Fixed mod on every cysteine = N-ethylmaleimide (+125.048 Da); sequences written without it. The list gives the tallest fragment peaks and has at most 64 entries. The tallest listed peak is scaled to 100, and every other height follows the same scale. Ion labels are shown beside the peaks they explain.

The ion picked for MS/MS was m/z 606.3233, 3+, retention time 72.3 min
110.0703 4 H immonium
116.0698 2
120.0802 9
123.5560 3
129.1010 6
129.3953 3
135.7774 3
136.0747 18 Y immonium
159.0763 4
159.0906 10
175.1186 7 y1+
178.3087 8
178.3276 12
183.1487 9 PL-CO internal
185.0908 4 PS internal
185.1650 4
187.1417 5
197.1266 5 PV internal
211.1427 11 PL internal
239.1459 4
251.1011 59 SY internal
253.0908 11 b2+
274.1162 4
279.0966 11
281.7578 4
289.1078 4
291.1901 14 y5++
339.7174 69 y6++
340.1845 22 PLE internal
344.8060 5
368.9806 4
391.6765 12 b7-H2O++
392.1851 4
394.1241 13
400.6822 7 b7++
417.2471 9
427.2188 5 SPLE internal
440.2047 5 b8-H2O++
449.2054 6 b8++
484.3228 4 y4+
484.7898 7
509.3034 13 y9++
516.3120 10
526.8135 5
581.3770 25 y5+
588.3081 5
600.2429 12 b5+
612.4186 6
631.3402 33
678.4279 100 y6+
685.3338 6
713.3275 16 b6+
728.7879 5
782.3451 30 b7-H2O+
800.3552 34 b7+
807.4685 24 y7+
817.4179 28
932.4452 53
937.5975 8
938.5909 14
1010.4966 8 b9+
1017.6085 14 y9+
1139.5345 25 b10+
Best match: HDPSYLSPLEPPVLPR - high
PTMs: none
Chemical formula: C84H129N21O24
Calculated mass: 1815.9519 Da
Explained intensity: 65%
Backbone bonds with an ion: 10 of 15

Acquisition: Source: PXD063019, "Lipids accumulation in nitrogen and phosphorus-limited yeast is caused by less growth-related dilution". Species listed for the study: Yarrowia lipolytica and Rhodotorula toruloides. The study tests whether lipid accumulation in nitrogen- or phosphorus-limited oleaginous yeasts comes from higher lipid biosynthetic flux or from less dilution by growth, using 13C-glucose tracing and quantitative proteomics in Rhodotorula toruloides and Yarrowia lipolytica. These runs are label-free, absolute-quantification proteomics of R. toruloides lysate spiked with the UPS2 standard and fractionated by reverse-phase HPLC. Recorded for this sample: strain: IFO0880; material: cells; method: label-free data-dependent acquisition, Orbitrap Fusion Lumos. Protease for the digest: trypsin. Fragmentation | HCD.